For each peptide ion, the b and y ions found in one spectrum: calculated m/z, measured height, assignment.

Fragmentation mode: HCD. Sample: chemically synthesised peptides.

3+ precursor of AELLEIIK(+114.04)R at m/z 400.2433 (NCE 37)
175.119 = 58 y1
201.087 = 79 b2
314.171 = 43 b3
417.257 = 93 y2
427.255 = 8 b4
530.341 = 100 y3
643.425 = 56 y4
772.468 = 60 y5
885.552 = 18 y6

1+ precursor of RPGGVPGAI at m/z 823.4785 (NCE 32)
254.161 = 54 b2
357.213 = 100 y4
368.204 = 16 b4
467.272 = 41 b5
621.347 = 9 b7
667.377 = 39 y8
692.384 = 33 b8

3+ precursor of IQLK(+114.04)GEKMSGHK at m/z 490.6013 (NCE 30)
147.113 = 7 y1
242.150 = 23 b2
284.172 = 2 y2
341.193 = 3 y3
344.184 = 2 y6^2
355.234 = 2 b3
428.225 = 7 y4
437.216 = 3 y8^2
558.285 = 27 y9^2
559.266 = 8 y5
614.827 = 100 y10^2
662.346 = 3 b11^2
678.856 = 34 y11^2
687.361 = 5 y6
783.436 = 1 b6
816.403 = 2 y7
873.425 = 21 y8
1115.563 = 3 y9

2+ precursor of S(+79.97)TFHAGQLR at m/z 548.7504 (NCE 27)
175.119 = 12 y1
269.053 = 2 b2
288.203 = 3 y2
341.193 = 100 y6^2
414.727 = 28 y7^2
465.251 = 15 y8^2
473.283 = 59 y4
544.320 = 79 y5
553.181 = 9 b4
624.218 = 5 b5
681.379 = 70 y6
828.448 = 5 y7
922.382 = 3 b8

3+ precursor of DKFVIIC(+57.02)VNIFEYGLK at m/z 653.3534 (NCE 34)
147.113 = 16 y1
244.129 = 12 b2
260.197 = 9 y2
317.218 = 20 y3
358.721 = 3 b6^2
378.700 = 3 y6^2
391.198 = 13 b3
438.736 = 3 b7^2
480.282 = 46 y4
490.266 = 31 b4
603.350 = 57 b5
609.324 = 34 y5
621.813 = 2 y10^2
716.434 = 37 b6
756.393 = 100 y6
869.477 = 27 y7
876.465 = 18 b7
975.533 = 7 b8
983.520 = 53 y8
1082.588 = 20 y9
1089.576 = 9 b9
1242.619 = 10 y10

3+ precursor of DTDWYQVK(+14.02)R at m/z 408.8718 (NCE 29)
175.119 = 20 y1
217.082 = 17 b2
272.682 = 9 y4^2
317.230 = 8 y2
332.109 = 1 b3
354.214 = 62 y5^2
416.298 = 19 y3
447.253 = 100 y6^2
504.767 = 90 y7^2
544.357 = 35 y4
555.291 = 6 y8^2
707.420 = 44 y5
893.499 = 1 y6

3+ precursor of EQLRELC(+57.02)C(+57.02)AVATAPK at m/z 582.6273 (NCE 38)
147.113 = 17 y1
244.166 = 100 y2
258.108 = 6 b2
315.203 = 20 y3
385.214 = 1 b6^2
416.250 = 15 y4
465.229 = 1 b7^2
487.287 = 34 y5
527.294 = 4 b4
586.356 = 26 y6
656.336 = 9 b5
657.393 = 15 y7
688.345 = 2 y12^2
744.887 = 4 y13^2
769.420 = 8 b6
817.424 = 9 y8
929.451 = 6 b7
977.454 = 3 y9
1089.482 = 1 b8
1160.519 = 2 b9

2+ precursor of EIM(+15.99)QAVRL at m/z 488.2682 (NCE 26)
132.102 = 4 y1
243.134 = 13 b2
288.203 = 73 y2
367.205 = 80 y6^2
387.271 = 50 y3
390.169 = 6 b3
422.721 = 3 b7^2
423.747 = 10 y7^2
458.309 = 72 y4
518.228 = 1 b4
586.367 = 100 y5
589.265 = 4 b5
688.333 = 2 b6
733.403 = 73 y6
844.435 = 2 b7

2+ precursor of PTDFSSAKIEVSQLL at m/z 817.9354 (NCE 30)
132.102 = 40 y1
199.108 = 58 b2
245.186 = 74 y2
314.135 = 100 b3
460.277 = 7 y4
461.203 = 35 b4
474.245 = 7 b9^2
538.767 = 16 b10^2
548.235 = 33 b5
588.301 = 33 b11^2
631.817 = 26 b12^2
635.267 = 9 b6
695.846 = 51 b13^2
706.304 = 37 b7
752.388 = 23 b14^2
834.399 = 30 b8
947.483 = 35 b9
1076.526 = 47 b10
1174.668 = 16 y11
1175.594 = 56 b11
1262.626 = 23 b12
1390.685 = 33 b13
1436.763 = 9 y13

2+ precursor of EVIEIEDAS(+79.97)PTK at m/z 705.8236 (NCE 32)
147.113 = 40 y1
229.118 = 100 b2
342.202 = 33 b3
345.213 = 39 y3
471.245 = 23 b4
512.212 = 12 y4
583.249 = 21 y5
698.276 = 26 y6
827.318 = 50 y7
940.402 = 77 y8
1069.445 = 53 y9
1182.529 = 28 y10

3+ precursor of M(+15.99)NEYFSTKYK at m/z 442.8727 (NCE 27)
147.113 = 14 y1
219.639 = 2 y3^2
262.086 = 25 b2
270.163 = 10 y4^2
310.176 = 38 y2
313.679 = 37 y5^2
387.213 = 52 y6^2
391.128 = 31 b3
438.271 = 19 y3
468.745 = 34 y7^2
533.266 = 13 y8^2
539.319 = 45 y4
554.192 = 22 b4
590.288 = 17 y9^2
626.351 = 100 y5
701.260 = 3 b5
773.419 = 34 y6
936.483 = 14 y7

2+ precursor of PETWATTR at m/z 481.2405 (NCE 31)
175.119 = 7 y1
227.103 = 42 b2
276.167 = 3 y2
328.150 = 16 b3
377.214 = 10 y3
448.251 = 33 y4
634.331 = 37 y5
735.378 = 100 y6
864.421 = 52 y7

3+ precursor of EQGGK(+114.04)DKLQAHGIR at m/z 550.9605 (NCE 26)
175.119 = 3 y1
241.645 = 3 y4^2
258.108 = 10 b2
277.164 = 3 y5^2
341.193 = 2 y6^2
345.224 = 6 y3
397.735 = 3 y7^2
461.783 = 7 y8^2
482.283 = 8 y4
485.751 = 1 b8^2
519.296 = 9 y9^2
549.781 = 1 b9^2
553.320 = 12 y5
585.299 = 1 b10^2
640.365 = 4 y10^2
653.829 = 1 b11^2
668.876 = 10 y11^2
681.379 = 7 y6
697.387 = 100 y12^2
729.316 = 1 b6
794.463 = 3 y7